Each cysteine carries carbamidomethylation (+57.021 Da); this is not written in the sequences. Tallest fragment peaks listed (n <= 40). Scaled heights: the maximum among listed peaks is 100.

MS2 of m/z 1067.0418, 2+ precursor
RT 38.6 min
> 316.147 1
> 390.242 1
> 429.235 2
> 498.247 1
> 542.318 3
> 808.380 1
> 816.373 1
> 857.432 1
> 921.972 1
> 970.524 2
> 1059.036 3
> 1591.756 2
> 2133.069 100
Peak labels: 970.524 y_8, 1591.756 y_14, 316.147 b_3 +SDI, 429.235 b_4 +I, 542.318 b_5 +L, 816.373 b_15 2+, 2133.069 precursor
Top candidate: SDIILSGADYQHTETLLEK (prob. 90%)
Modifications: none
Calculated mass: 2132.0637 Da
Share of listed intensity explained: 93%
Bond coverage: 5 of 18
From protein: Phytoene desaturase (SAMN05444388_10339, A0A1M5KE73)
Location: 267-285
Taxon: Flavobacterium johnsoniae
Neutral mass: 2132.069 Da
Stretches of unproven order: S1-I3, S6-Q11, H12-T15, L16-K19

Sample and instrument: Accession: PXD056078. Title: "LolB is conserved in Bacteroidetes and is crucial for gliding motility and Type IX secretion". Source organism: Flavobacterium johnsoniae. Digestion: trypsin. The data come from timsTOF Pro.